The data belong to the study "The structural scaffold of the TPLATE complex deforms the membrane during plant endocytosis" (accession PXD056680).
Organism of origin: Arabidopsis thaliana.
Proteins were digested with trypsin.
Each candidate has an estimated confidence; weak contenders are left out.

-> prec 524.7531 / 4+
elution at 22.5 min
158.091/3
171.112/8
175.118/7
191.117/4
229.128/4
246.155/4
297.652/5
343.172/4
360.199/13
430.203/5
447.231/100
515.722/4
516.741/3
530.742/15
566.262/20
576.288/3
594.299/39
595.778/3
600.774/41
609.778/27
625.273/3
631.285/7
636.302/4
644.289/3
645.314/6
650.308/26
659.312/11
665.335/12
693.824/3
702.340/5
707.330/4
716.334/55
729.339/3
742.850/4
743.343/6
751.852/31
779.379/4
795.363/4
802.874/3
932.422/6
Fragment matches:
158.091 y1-NH3
171.112 b2
175.118 y1
229.128 y2-NH3
246.155 y2
297.652 y5^2+
343.172 y3-NH3
360.199 y3
430.203 y4-NH3
447.231 y4
530.742 b10^2+
566.262 b11^2+
576.288 y5-H2O
594.299 y5
600.774 b12-H2O^2+
609.778 b12^2+
650.308 b13-H2O^2+
659.312 b13^2+
665.335 y6
707.330 b14-H2O^2+
716.334 b14^2+
742.850 b15-H2O^2+
743.343 b15-NH3^2+
751.852 b15^2+
779.379 y7
795.363 b8
932.422 b9
Candidates:
* AVESHAAEHQASVNAFSNAR 99%
PTMs: none
Elemental formula: C87H134N30O31
Theoretical neutral mass: 2094.9831 Da
Bond coverage: 13 of 19
Protein: (thale cress) hypothetical protein (AXX17_At5g56720, A0A178UDG0)
Protein positions: 214-233
Precursor neutral mass: 2094.983 Da
Peptide ends: one end was not made by the enzyme